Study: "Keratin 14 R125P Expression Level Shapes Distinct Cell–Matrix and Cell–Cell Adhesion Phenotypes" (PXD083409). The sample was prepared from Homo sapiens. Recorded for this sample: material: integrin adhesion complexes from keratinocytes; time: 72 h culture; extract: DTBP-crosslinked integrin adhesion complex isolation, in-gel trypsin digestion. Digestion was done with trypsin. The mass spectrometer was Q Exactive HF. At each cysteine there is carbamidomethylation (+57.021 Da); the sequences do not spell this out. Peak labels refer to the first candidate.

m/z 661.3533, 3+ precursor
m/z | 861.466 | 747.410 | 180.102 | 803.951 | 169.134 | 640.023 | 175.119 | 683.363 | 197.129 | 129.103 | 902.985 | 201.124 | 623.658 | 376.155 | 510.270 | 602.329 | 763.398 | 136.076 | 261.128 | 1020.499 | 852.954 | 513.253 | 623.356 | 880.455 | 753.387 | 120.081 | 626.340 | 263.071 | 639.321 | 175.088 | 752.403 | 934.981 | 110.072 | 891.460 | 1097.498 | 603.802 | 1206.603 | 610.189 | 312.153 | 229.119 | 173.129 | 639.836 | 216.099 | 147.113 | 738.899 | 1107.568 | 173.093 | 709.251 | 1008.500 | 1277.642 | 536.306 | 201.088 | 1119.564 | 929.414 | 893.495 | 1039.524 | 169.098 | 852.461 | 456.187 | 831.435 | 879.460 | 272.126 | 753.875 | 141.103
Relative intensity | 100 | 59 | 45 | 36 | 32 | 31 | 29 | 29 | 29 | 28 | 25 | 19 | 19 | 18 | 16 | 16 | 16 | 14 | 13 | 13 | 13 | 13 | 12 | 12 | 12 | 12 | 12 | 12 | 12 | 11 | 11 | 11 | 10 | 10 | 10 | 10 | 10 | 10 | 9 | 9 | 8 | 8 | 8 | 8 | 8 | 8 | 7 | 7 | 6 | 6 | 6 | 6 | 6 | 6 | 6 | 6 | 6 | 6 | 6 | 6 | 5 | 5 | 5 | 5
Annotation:
- 175.119: y1
- 510.270: y4
- 623.356: y5
- 752.403: y6
- 880.455: y7
- 683.363: y11^2
- 747.410: y12^2
- 803.951: y13^2
- 536.306: y13^3
- 861.466: y14^2
- 934.981: y15^2
- 623.658: y15^3
- 261.128: b2
- 376.155: b3
- 738.899: y12-NH3^2
- 852.461: y14-H2O^2
- 852.954: y14-NH3^2
- 902.985: y15-CH4SO^2
- 197.129: b2-CH4SO
- 640.023: parent-CH4SO^3
- 173.093: int AT
- 201.124: int DI-CO
- 229.119: int DI
- 263.071: int M[+15.9949]D
- 136.076: immonium Y
Candidate sequences: {"LM[+15.9949]DIKSRLEQEIATYR": "99%"}
Backbone bonds with an ion: 10 of 15 | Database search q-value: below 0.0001 | Protein's organism: Homo sapiens